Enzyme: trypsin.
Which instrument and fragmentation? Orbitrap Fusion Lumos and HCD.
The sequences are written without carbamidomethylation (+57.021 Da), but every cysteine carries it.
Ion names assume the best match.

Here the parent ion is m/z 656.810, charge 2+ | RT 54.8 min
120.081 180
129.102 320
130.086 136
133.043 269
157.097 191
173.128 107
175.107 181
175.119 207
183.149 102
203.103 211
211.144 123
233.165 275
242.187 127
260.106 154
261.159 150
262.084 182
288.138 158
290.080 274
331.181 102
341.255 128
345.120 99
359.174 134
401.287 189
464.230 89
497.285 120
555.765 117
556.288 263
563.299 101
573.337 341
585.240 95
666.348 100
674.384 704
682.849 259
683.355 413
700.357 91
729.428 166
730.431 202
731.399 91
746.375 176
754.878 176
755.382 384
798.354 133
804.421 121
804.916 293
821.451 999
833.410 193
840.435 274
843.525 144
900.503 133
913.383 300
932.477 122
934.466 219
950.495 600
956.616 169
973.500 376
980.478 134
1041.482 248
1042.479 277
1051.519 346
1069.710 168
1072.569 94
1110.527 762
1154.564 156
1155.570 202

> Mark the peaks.
y7+ (821.451); y9+ (1110.527); y6+ (674.384); y8+ (950.495); y5+ (573.337); immonium C(cam) (133.043); b2+ (203.103); y1+ (175.119); y3+ (401.287); a2+ (175.107); immonium F (120.081); y8-H2O+ (932.477); y7-NH3+ (804.421); y9++ (555.765); b3-H2O+ (345.120)

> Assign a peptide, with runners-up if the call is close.
TTCEFTGDILR, confident, 99%
Further peaks fit a co-eluting peptide: VGMAVGSPLLKDNVCYSR (3+, m/z 656.00): b2+ (157.097); b3+ (288.138); b4+ (359.174); y6+ (798.354); y7+ (913.383); y8+ (1041.482); y9+ (1154.564)